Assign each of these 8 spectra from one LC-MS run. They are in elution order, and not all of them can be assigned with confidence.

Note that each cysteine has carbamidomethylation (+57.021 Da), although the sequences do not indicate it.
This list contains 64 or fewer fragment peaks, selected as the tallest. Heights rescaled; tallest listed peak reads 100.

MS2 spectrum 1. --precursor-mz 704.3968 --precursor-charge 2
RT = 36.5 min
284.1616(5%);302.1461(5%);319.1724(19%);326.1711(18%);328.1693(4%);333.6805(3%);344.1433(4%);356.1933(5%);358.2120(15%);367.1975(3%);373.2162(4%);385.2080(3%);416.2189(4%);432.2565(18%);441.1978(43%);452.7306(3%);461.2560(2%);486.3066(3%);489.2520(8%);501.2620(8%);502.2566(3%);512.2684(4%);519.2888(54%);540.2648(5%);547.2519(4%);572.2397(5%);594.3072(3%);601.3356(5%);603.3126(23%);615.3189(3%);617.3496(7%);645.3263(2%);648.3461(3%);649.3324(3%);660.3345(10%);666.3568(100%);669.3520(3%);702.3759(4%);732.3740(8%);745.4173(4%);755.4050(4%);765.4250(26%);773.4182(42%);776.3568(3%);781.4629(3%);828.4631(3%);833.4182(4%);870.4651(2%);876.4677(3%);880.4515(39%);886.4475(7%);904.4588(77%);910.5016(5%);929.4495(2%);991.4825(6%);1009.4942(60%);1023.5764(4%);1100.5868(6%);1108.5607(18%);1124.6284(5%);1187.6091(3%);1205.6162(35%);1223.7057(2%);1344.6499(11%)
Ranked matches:
1. SPVTLEAQIIHSL	tentative
Peak labels:
284.1616(5%) = b3;302.1461(5%) = ?;319.1724(19%) = ?;326.1711(18%) = ?;328.1693(4%) = ?;333.6805(3%) = ?;344.1433(4%) = ?;356.1933(5%) = y3;358.2120(15%) = ?;367.1975(3%) = b4-H2O;373.2162(4%) = ?;385.2080(3%) = b4;416.2189(4%) = ?;432.2565(18%) = ?;441.1978(43%) = ?;452.7306(3%) = ?;461.2560(2%) = ?;486.3066(3%) = ?;489.2520(8%) = ?;501.2620(8%) = ?;502.2566(3%) = ?;512.2684(4%) = ?;519.2888(54%) = ?;540.2648(5%) = ?;547.2519(4%) = ?;572.2397(5%) = ?;594.3072(3%) = ?;601.3356(5%) = ?;603.3126(23%) = ?;615.3189(3%) = ?;617.3496(7%) = ?;645.3263(2%) = ?;648.3461(3%) = ?;649.3324(3%) = ?;660.3345(10%) = ?;666.3568(100%) = ?;669.3520(3%) = ?;702.3759(4%) = ?;732.3740(8%) = ?;745.4173(4%) = ?;755.4050(4%) = ?;765.4250(26%) = ?;773.4182(42%) = ?;776.3568(3%) = ?;781.4629(3%) = y7;828.4631(3%) = ?;833.4182(4%) = ?;870.4651(2%) = ?;876.4677(3%) = ?;880.4515(39%) = ?;886.4475(7%) = ?;904.4588(77%) = ?;910.5016(5%) = y8;929.4495(2%) = ?;991.4825(6%) = ?;1009.4942(60%) = ?;1023.5764(4%) = y9;1100.5868(6%) = ?;1108.5607(18%) = ?;1124.6284(5%) = y10;1187.6091(3%) = ?;1205.6162(35%) = ?;1223.7057(2%) = y11;1344.6499(11%) = ?

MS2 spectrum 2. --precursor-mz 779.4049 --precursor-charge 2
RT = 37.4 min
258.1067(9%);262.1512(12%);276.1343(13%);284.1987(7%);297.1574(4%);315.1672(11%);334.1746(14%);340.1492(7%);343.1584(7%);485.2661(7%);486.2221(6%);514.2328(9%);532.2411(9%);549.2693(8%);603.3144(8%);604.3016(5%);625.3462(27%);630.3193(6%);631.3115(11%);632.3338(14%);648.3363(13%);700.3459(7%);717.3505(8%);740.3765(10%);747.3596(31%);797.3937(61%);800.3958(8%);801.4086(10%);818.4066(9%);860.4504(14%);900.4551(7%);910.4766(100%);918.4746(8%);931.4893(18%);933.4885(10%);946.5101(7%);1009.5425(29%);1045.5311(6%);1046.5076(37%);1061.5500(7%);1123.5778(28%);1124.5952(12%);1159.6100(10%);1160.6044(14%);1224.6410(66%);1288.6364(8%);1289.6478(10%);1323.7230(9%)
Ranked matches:
1. YAVTNVLGDFGFVR	firm
Peak labels:
258.1067(9%) = ?;262.1512(12%) = ?;276.1343(13%) = ?;284.1987(7%) = ?;297.1574(4%) = internal-VTN-H2O;315.1672(11%) = internal-VTN;334.1746(14%) = b3;340.1492(7%) = ?;343.1584(7%) = ?;485.2661(7%) = ?;486.2221(6%) = ?;514.2328(9%) = ?;532.2411(9%) = b5-NH3;549.2693(8%) = b5;603.3144(8%) = ?;604.3016(5%) = y11-NH3++;625.3462(27%) = y5;630.3193(6%) = b6-H2O;631.3115(11%) = b6-NH3;632.3338(14%) = ?;648.3363(13%) = b6;700.3459(7%) = ?;717.3505(8%) = ?;740.3765(10%) = y6;747.3596(31%) = ?;797.3937(61%) = y7;800.3958(8%) = ?;801.4086(10%) = b8-NH3;818.4066(9%) = ?;860.4504(14%) = ?;900.4551(7%) = ?;910.4766(100%) = y8;918.4746(8%) = ?;931.4893(18%) = ?;933.4885(10%) = ?;946.5101(7%) = ?;1009.5425(29%) = y9;1045.5311(6%) = ?;1046.5076(37%) = ?;1061.5500(7%) = ?;1123.5778(28%) = y10;1124.5952(12%) = ?;1159.6100(10%) = ?;1160.6044(14%) = ?;1224.6410(66%) = y11;1288.6364(8%) = ?;1289.6478(10%) = ?;1323.7230(9%) = y12

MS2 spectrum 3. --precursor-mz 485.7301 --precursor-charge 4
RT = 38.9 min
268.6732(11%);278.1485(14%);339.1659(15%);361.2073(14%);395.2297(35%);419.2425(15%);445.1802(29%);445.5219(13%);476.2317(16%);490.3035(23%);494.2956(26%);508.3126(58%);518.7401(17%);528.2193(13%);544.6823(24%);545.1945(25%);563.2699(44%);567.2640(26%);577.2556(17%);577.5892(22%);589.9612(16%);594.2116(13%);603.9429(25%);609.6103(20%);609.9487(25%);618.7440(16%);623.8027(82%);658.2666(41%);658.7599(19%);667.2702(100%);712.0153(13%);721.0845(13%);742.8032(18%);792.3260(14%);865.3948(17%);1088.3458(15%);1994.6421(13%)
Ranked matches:
1. IPPTVVPFLEDMSDDVK, carrying a calcium ion in place of two protons (+37.947 Da) at an undetermined site	tentative
Peak labels:
268.6732(11%) = ?;278.1485(14%) = ?;339.1659(15%) = ?;361.2073(14%) = y3;395.2297(35%) = internal-PPTV;419.2425(15%) = ?;445.1802(29%) = ?;445.5219(13%) = ?;476.2317(16%) = y4;490.3035(23%) = b5-H2O;494.2956(26%) = internal-PPTVV;508.3126(58%) = b5;518.7401(17%) = ?;528.2193(13%) = ?;544.6823(24%) = ?;545.1945(25%) = ?;563.2699(44%) = y5;567.2640(26%) = ?;577.2556(17%) = ?;577.5892(22%) = ?;589.9612(16%) = ?;594.2116(13%) = ?;603.9429(25%) = ?;609.6103(20%) = ?;609.9487(25%) = ?;618.7440(16%) = y10++;623.8027(82%) = ?;658.2666(41%) = y11-H2O++;658.7599(19%) = y11-NH3++;667.2702(100%) = y11++;712.0153(13%) = ?;721.0845(13%) = ?;742.8032(18%) = ?;792.3260(14%) = ?;865.3948(17%) = y15++;1088.3458(15%) = ?;1994.6421(13%) = ?

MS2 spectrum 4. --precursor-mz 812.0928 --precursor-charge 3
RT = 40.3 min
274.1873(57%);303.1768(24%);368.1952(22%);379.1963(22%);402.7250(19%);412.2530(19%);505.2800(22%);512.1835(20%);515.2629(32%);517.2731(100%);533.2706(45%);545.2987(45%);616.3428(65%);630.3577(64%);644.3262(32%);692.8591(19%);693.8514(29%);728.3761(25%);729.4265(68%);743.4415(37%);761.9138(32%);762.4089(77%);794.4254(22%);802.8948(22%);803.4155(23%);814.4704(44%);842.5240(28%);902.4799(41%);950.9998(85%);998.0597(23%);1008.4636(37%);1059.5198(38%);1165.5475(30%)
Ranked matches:
1. FSAGGLPPPSPPDEELLLALEGAR via the M+1 peak	good
Peak labels:
274.1873(57%) = ?;303.1768(24%) = y3;368.1952(22%) = ?;379.1963(22%) = internal-PPPS;402.7250(19%) = ?;412.2530(19%) = ?;505.2800(22%) = a6;512.1835(20%) = ?;515.2629(32%) = b6-H2O;517.2731(100%) = ?;533.2706(45%) = b6;545.2987(45%) = y5;616.3428(65%) = y6;630.3577(64%) = ?;644.3262(32%) = ?;692.8591(19%) = ?;693.8514(29%) = ?;728.3761(25%) = ?;729.4265(68%) = y7;743.4415(37%) = ?;761.9138(32%) = y14++;762.4089(77%) = y14++ isotope;794.4254(22%) = ?;802.8948(22%) = ?;803.4155(23%) = ?;814.4704(44%) = ?;842.5240(28%) = y8;902.4799(41%) = y17++;950.9998(85%) = y18++;998.0597(23%) = ?;1008.4636(37%) = ?;1059.5198(38%) = ?;1165.5475(30%) = ?

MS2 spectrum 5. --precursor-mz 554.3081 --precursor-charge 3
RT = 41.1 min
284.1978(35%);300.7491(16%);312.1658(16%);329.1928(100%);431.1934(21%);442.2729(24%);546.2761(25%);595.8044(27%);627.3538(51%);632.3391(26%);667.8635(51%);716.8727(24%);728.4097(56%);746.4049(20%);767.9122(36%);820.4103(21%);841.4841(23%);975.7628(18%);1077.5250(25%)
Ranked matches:
1. GILLYEMLTGQIPGR	good
Peak labels:
284.1978(35%) = b3;300.7491(16%) = ?;312.1658(16%) = y3-NH3;329.1928(100%) = y3;431.1934(21%) = ?;442.2729(24%) = y4;546.2761(25%) = ?;595.8044(27%) = ?;627.3538(51%) = y6;632.3391(26%) = ?;667.8635(51%) = ?;716.8727(24%) = ?;728.4097(56%) = y7;746.4049(20%) = ?;767.9122(36%) = ?;820.4103(21%) = ?;841.4841(23%) = y8;975.7628(18%) = ?;1077.5250(25%) = ?

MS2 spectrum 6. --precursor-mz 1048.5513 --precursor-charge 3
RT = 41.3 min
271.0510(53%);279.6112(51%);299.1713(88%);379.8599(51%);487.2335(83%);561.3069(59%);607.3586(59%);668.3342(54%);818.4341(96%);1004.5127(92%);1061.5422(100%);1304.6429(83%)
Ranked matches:
1. VQAVPAVQFIATSPAVTSAGWGWGSIDATVR via the M+1 peak	tentative
Peak labels:
271.0510(53%) = ?;279.6112(51%) = ?;299.1713(88%) = b3;379.8599(51%) = ?;487.2335(83%) = ?;561.3069(59%) = y5;607.3586(59%) = ?;668.3342(54%) = ?;818.4341(96%) = y8;1004.5127(92%) = y9;1061.5422(100%) = y10;1304.6429(83%) = y12

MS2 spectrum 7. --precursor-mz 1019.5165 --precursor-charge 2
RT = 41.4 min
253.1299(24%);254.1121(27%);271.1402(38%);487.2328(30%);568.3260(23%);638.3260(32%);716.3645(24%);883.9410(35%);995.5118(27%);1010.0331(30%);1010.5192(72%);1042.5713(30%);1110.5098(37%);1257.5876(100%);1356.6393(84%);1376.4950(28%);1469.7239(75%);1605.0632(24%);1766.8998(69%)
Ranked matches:
1. QAAPSIIVFDELDSFASAR via the M+1 peak	good
Peak labels:
253.1299(24%) = b3-H2O;254.1121(27%) = b3-NH3;271.1402(38%) = b3;487.2328(30%) = ?;568.3260(23%) = ?;638.3260(32%) = y6;716.3645(24%) = ?;883.9410(35%) = y16++;995.5118(27%) = ?;1010.0331(30%) = ?;1010.5192(72%) = prec-NH3++;1042.5713(30%) = b10;1110.5098(37%) = y10;1257.5876(100%) = y11;1356.6393(84%) = y12;1376.4950(28%) = ?;1469.7239(75%) = y13;1605.0632(24%) = ?;1766.8998(69%) = y16

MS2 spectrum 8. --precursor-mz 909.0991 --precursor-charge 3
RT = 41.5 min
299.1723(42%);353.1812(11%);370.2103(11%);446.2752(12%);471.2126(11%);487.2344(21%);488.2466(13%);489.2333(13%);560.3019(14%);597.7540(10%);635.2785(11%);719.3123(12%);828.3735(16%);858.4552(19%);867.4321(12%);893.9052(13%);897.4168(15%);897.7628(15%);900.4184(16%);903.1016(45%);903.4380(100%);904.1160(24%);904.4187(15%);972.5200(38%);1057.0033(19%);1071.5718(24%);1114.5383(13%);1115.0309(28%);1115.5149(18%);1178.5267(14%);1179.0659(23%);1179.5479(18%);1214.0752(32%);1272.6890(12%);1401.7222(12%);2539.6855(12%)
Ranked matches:
1. QGLAQDDVFESIEAEVNAQVDQAVK plus a sodium ion in place of a proton (+21.982 Da), site not determined	tentative
Peak labels:
299.1723(42%) = b3;353.1812(11%) = b4-NH3;370.2103(11%) = b4;446.2752(12%) = ?;471.2126(11%) = ?;487.2344(21%) = ?;488.2466(13%) = ?;489.2333(13%) = ?;560.3019(14%) = y5;597.7540(10%) = ?;635.2785(11%) = ?;719.3123(12%) = ?;828.3735(16%) = ?;858.4552(19%) = y8;867.4321(12%) = ?;893.9052(13%) = ?;897.4168(15%) = ?;897.7628(15%) = ?;900.4184(16%) = ?;903.1016(45%) = prec-H2O+++;903.4380(100%) = prec-NH3+++;904.1160(24%) = ?;904.4187(15%) = ?;972.5200(38%) = y9;1057.0033(19%) = y19++;1071.5718(24%) = y10;1114.5383(13%) = y20++;1115.0309(28%) = y20++ isotope;1115.5149(18%) = ?;1178.5267(14%) = y21++;1179.0659(23%) = ?;1179.5479(18%) = ?;1214.0752(32%) = y22++;1272.6890(12%) = ?;1401.7222(12%) = ?;2539.6855(12%) = ?

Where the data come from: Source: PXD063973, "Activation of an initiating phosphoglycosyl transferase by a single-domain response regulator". Sample from Myxococcus xanthus DK 1622. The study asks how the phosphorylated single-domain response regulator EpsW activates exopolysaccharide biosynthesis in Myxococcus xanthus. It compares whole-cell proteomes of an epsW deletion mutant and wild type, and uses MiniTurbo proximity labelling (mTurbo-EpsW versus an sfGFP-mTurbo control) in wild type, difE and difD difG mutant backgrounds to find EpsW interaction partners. Sample conditions: strain: DK1622 background; material: cells. The enzyme used for digestion was trypsin. How were the spectra acquired? On Orbitrap Exploris 480, using HCD.